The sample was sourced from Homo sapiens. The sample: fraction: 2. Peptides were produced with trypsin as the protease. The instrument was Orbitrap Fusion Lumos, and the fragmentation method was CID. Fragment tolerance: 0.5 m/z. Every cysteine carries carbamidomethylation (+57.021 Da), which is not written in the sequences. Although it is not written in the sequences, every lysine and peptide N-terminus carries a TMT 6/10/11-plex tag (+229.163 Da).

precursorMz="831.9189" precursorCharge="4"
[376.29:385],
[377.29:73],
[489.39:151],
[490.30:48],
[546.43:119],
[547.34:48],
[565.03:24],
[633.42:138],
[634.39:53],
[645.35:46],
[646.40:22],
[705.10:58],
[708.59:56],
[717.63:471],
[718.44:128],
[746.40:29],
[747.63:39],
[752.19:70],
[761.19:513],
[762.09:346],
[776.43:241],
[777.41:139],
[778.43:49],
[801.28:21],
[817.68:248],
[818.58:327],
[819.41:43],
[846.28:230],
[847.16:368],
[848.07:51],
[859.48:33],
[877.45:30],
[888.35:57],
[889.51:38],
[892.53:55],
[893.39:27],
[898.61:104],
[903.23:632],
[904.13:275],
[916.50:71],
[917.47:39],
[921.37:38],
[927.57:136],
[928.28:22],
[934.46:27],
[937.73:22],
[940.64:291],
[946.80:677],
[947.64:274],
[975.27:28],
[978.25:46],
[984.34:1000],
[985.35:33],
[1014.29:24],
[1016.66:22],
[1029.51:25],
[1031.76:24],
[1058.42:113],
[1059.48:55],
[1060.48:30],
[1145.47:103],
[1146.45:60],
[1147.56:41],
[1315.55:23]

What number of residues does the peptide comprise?
Length: 26 residues.

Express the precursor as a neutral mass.
Take the m/z, subtract 1.00728, multiply what remains by 4, and you get 3323.646 Da.

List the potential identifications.
* MNVAMPSWFDIIGLSPDSQEDESGIK (99%)

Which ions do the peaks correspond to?
376.29 y1; 377.29 y1 13C; 489.39 y2; 490.30 y2 13C; 546.43 y3; 547.34 y3 13C; 633.42 y4; 634.39 y4 13C; 645.35 b4; 646.40 b4 13C; 717.63 y11²⁺; 761.19 y12²⁺ or b11²⁺; 776.43 b5; 777.41 b5 13C; 817.68 y13²⁺; 846.28 y14²⁺ or b13²⁺; 859.48 y6-H2O; 877.45 y6; 903.23 b14²⁺; 946.80 b15²⁺; 1016.66 y17²⁺